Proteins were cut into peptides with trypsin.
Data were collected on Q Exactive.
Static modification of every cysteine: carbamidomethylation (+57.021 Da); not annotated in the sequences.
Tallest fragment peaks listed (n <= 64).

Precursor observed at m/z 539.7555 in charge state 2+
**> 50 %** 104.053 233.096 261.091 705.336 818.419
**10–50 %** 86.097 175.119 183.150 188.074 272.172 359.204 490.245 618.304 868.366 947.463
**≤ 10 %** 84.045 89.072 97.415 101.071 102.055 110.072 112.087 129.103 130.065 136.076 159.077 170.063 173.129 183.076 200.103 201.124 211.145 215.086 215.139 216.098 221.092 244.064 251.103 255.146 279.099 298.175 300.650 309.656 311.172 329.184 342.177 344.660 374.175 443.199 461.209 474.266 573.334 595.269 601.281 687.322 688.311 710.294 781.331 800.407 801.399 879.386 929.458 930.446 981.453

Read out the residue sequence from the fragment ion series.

Converting the precursor at m/z 539.7555 (2+) to neutral mass gives 1077.496 Da.

y series | from C-terminus | start H2O + H+ (19.018):
y1 175.119: +156.101 = R
y2 272.172: +97.053 = P
y3 359.204: +87.032 = S
y4 490.245: +131.041 = M
y5 618.304: +128.059 = Q
y6 705.336: +87.032 = S
y7 818.419: +113.083 = L/I
y8 947.463: +129.044 = E
Difference between MH+ and the last y ion: 131.04 = M

b series | from N-terminus | start H+ (1.007):
b2 261.091: +260.084 = a gap consistent with E + M
b3 374.175: +113.084 = L/I
b4 461.209: +87.034 = S

The matched sequence, MELSQMSPR, has a theoretical mass of 1077.495 Da. Telling L from I takes more than these masses.

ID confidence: 99%
Fragment assignments:
  84.045 Imm-E-H2O
  86.097 Imm-L/I
  101.071 Imm-Q
  102.055 Imm-E
  104.053 Imm-M
  112.087 Imm-R-NH3
  173.129 internal-LS-CO
  175.119 y1
  201.124 internal-LS
  216.098 internal-SQ
  233.096 a2
  255.146 y2-NH3
  261.091 b2
  272.172 y2
  300.650 y5-H2O^2
  309.656 y5^2
  311.172 internal-LSQ-H2O
  329.184 internal-LSQ
  342.177 y3-NH3
  344.660 y6-NH3^2
  359.204 y3
  374.175 b3
  443.199 b4-H2O
  461.209 b4
  490.245 y4
  601.281 y5-NH3
  618.304 y5
  687.322 y6-H2O
  688.311 y6-NH3
  705.336 y6
  800.407 y7-H2O
  801.399 y7-NH3
  818.419 y7
  929.458 y8-H2O
  930.446 y8-H2O iso1
  947.463 y8